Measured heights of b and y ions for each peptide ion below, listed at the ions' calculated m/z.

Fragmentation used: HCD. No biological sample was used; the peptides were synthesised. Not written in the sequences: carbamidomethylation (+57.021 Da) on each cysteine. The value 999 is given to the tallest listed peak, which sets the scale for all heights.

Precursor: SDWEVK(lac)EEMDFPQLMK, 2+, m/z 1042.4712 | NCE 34
147.113	274	y1
278.153	227	y2
389.146	406	b3
391.237	306	y3
518.188	348	b4
616.349	999	y5
617.257	97	b5
763.417	287	y6
878.444	153	y7
1009.485	136	y8
1138.527	109	y9
1267.570	141	y10
1467.686	259	y11

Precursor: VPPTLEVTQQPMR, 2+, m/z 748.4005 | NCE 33
175.119	124	y1
197.128	124	b2
294.181	24	b3
403.212	65	y3
531.271	24	y4
637.356	70	b6
650.340	138	y11 2+
659.329	39	y5
698.866	999	y12 2+
760.377	133	y6
859.445	129	y7
988.488	199	y8
1101.572	150	y9
1202.620	141	y10
1299.673	804	y11
1396.725	29	y12

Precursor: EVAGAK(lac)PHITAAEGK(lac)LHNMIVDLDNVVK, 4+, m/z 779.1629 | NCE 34
147.113	649	y1
173.128	440	y3 2+
229.118	999	b2
246.181	629	y2
300.155	83	b3
345.250	102	y3
357.177	173	b4
459.293	540	y4
574.309	275	b11 2+
574.320	275	y5
628.330	118	b6
687.404	495	y6
698.866	360	y12 2+
797.090	271	y21 3+
802.430	470	y7
829.441	686	y22 3+
883.977	194	y15 2+
896.146	195	y23 3+
901.499	597	y8
938.832	545	y25 3+
948.498	189	y16 2+
962.511	599	y26 3+
984.017	390	y17 2+
985.010	148	b18 2+
1014.583	297	y9
1019.536	285	y18 2+
1070.059	901	y19 2+
1126.601	381	y20 2+
1145.623	363	y10
1147.611	112	b11
1195.131	193	y21 2+
1214.120	218	b22 2+
1243.657	694	y22 2+
1259.666	582	y11
1396.725	381	y12
1509.809	107	y13

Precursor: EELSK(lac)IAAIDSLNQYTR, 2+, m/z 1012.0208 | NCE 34
175.119	120	y1
259.092	246	b2
276.167	55	y2
372.177	117	b3
439.230	76	y3
459.209	28	b4
567.289	50	y4
659.325	73	b5
681.331	99	y5
772.409	26	b6
794.416	52	y6
881.448	447	y7
996.474	474	y8
1109.559	332	y9
1180.596	480	y10
1251.633	999	y11
1364.717	405	y12
1564.833	69	y13
1651.865	66	y14

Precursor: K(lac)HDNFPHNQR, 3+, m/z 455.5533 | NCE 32
175.119	326	y1
277.643	109	y4 2+
303.178	21	y2
326.170	308	y5 2+
338.182	449	b2
399.704	45	y6 2+
417.220	311	y3
453.209	82	b3
456.725	999	y7 2+
474.720	143	b7 2+
514.239	244	y8 2+
554.279	493	y4
567.252	318	b4
582.768	260	y9 2+
651.332	580	y5
714.321	159	b5
798.401	43	y6
811.373	11	b6
912.443	80	y7
1027.470	122	y8

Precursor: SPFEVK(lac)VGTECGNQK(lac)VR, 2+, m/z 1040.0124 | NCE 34
175.119	277	y1
185.092	280	b2
274.187	78	y2
332.160	384	b3
461.203	999	b4
474.303	106	y3
560.271	499	b5
602.362	57	y4
716.405	36	y5
760.388	345	b6
773.426	203	y6
859.456	115	b7
1220.569	293	y10

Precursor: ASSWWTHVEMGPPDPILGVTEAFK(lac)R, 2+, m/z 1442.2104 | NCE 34
175.119	173	y1
375.235	69	y2
593.341	213	y4
722.383	52	y5
823.431	69	y6
979.521	94	y8
1092.605	55	y9
1302.742	999	y11
1611.874	104	y14
1668.896	126	y15

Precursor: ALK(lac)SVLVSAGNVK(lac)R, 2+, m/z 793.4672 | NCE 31
175.119	269	y1
185.128	140	b2
375.235	92	y2
385.245	523	b3
451.756	7	y8 2+
472.277	192	b4
474.303	37	y3
571.345	89	b5
588.346	102	y4
645.368	357	y5
684.429	66	b6
701.407	8	y12 2+
716.405	313	y6
783.497	11	b7
803.437	999	y7
902.505	813	y8
1015.589	852	y9
1114.658	359	y10
1201.690	488	y11
1401.806	53	y12

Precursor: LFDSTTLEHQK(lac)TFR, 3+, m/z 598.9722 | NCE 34
175.119	468	y1
261.160	241	b2
322.187	185	y2
376.187	87	b3
423.235	196	y3
444.738	317	y6 2+
509.259	90	y7 2+
565.801	225	y8 2+
616.325	333	y9 2+
623.351	381	y4
666.849	292	y10 2+
710.365	633	y11 2+
751.410	628	y5
767.878	898	y12 2+
778.398	76	b7
841.413	408	y13 2+
888.469	967	y6
1017.511	999	y7
1130.595	451	y8
1231.643	280	y9
1419.723	45	y11

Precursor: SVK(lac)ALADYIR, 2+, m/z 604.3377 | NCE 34
175.119	305	y1
187.108	111	b2
288.203	101	y2
387.224	294	b3
451.266	321	y3
458.261	59	b4
566.293	112	y4
637.330	396	y5
750.414	678	y6
821.452	999	y7
1021.568	718	y8

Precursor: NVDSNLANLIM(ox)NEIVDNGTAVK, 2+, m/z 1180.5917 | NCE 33
147.113	892	y1
214.119	659	b2
329.146	750	b3
589.330	999	y6
704.357	580	y7
803.426	885	y8
916.510	641	y9
1159.595	690	y11
1419.715	689	y13

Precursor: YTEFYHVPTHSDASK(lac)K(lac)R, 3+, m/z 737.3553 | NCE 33
175.119	179	y1
265.118	132	b2
394.161	55	b3
536.773	176	y8 2+
541.229	52	b4
587.297	39	y9 2+
635.823	299	y10 2+
662.383	117	y4
685.357	166	y11 2+
733.420	248	y5
753.887	118	y12 2+
835.418	121	y13 2+
841.352	87	b6
848.447	230	y6
908.952	79	y14 2+
935.479	461	y7
940.420	117	b7
973.474	126	y15 2+
1023.998	80	y16 2+
1072.538	62	y8
1138.520	65	b9
1173.586	70	y9
1270.639	999	y10
1369.707	76	y11